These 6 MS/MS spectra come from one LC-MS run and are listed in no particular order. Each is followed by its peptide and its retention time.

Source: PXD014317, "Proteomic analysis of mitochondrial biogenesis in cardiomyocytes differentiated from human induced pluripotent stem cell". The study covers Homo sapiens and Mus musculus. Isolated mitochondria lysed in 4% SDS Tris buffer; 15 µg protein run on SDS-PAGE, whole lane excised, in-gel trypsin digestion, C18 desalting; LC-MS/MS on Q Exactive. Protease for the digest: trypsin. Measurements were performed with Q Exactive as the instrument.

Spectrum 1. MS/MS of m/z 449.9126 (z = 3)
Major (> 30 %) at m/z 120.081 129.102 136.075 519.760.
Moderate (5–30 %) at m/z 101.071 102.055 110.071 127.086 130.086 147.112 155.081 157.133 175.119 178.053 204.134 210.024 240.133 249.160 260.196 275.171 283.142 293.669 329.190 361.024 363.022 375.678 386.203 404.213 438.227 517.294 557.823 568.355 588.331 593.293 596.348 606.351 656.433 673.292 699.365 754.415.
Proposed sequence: QKEVFQALEAGK
Estimated confidence: 99%
Lower-ranked matches: none
Fragment ions: 147.112 y1; 204.134 y2; 275.171 y3; 404.213 y4; 517.294 y5; 588.331 y6; 386.203 b3; 129.102 y1-H2O; 130.086 y1-NH3; 699.365 y7-NH3; 240.133 b2-NH3; 120.081 b2-H2O^2; 101.071 a1; 102.055 Imm-E
Recorded at 85.1 min

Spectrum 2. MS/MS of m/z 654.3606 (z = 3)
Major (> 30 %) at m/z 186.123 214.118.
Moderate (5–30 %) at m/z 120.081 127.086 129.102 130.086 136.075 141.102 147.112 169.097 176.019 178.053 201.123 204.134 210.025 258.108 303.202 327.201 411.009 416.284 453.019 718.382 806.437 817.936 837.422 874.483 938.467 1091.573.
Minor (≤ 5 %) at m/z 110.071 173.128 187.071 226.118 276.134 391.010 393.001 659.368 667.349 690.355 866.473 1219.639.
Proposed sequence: NVLSLTNKGEVFNELVGK
Estimated confidence: 99%
Lower-ranked matches: none
Fragment ions: 147.112 y1; 204.134 y2; 303.202 y3; 416.284 y4; 659.368 y6; 806.437 y7; 1091.573 y10; 667.349 y12^2; 817.936 y15^2; 874.483 y16^2; 214.118 b2; 327.201 b3; 129.102 y1-H2O; 130.086 y1-NH3; 186.123 a2; 173.128 int. LS-CO; 187.071 int. GE; 201.123 int. LS; 120.081 Imm-F
Recorded at 164.9 min

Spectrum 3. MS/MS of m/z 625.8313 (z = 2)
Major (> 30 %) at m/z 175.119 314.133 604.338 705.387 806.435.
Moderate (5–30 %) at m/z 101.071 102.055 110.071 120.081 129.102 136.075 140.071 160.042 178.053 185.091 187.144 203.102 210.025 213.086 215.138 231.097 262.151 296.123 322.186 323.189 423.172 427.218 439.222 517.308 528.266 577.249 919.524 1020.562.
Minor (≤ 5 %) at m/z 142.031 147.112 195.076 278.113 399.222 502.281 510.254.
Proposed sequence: ETTLTTSTQIR
Estimated confidence: 99%
Lower-ranked matches: none
Fragment ions: 175.119 y1; 517.308 y4; 604.338 y5; 705.387 y6; 806.435 y7; 919.524 y8; 1020.562 y9; 231.097 b2; 502.281 y9-NH3^2; 213.086 b2-H2O; 314.133 b3-H2O; 427.218 b4-H2O; 528.266 b5-H2O; 102.055 a1; 203.102 a2; 187.144 int. TL-CO; 215.138 int. TL; 101.071 Imm-Q
Recorded at 71.4 min

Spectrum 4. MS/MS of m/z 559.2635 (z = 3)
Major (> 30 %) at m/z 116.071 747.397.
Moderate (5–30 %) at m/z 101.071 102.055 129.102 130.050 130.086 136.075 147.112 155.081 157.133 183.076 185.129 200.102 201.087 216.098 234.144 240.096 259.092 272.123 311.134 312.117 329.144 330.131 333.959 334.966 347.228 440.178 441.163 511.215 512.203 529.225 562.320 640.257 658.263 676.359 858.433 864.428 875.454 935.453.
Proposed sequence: QAEEAEEQSNVNLSK
Estimated confidence: 99%
Lower-ranked matches: none
Fragment ions: 147.112 y1; 234.144 y2; 347.228 y3; 200.102 b2; 329.144 b3; 529.225 b5; 658.263 b6; 129.102 y1-H2O; 130.086 y1-NH3; 183.076 b2-NH3; 311.134 b3-H2O; 312.117 b3-NH3; 440.178 b4-H2O; 441.163 b4-NH3; 511.215 b5-H2O; 640.257 b6-H2O; 101.071 a1; 102.055 Imm-E
Recorded at 62.1 min

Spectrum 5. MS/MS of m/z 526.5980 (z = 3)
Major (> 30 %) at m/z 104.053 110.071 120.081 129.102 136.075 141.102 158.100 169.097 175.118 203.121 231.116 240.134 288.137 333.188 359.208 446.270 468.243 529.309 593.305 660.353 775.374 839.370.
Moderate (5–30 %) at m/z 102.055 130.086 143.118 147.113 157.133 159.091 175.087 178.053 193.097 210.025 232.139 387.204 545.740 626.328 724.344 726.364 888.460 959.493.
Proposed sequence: MVGVPAALDMM(+15.99)LTGR
Estimated confidence: 95%
Lower-ranked matches: none
Fragment ions: 175.118 y1; 232.139 y2; 333.188 y3; 446.270 y4; 593.305 y5; 724.344 y6; 839.370 y7; 231.116 b2; 288.137 b3; 387.204 b4; 626.328 b7; 529.309 y5-CH4SO; 775.374 y7-CH4SO; 888.460 y8-CH4SO; 959.493 y9-CH4SO; 203.121 a2; 359.208 a4; 240.134 int. PAA; 468.243 int. PAALD; 104.053 Imm-M
Recorded at 179.6 min

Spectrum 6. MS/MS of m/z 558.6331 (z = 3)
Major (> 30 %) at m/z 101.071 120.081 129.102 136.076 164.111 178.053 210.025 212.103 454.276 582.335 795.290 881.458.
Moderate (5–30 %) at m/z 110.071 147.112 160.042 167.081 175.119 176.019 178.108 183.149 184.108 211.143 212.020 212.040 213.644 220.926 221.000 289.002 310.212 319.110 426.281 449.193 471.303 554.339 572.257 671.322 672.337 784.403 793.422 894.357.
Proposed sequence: RTPVQPNPIVYMMK
Estimated confidence: 99%
Lower-ranked matches: none
Fragment ions: 147.112 y1; 572.257 y4; 671.322 y5; 784.403 y6; 881.458 y7; 178.108 b3^2; 454.276 b4; 582.335 b5; 793.422 b7; 129.102 y1-H2O; 426.281 a4; 554.339 a5; 310.212 int. PIV; 101.071 Imm-Q; 136.076 Imm-Y
Recorded at 132.1 min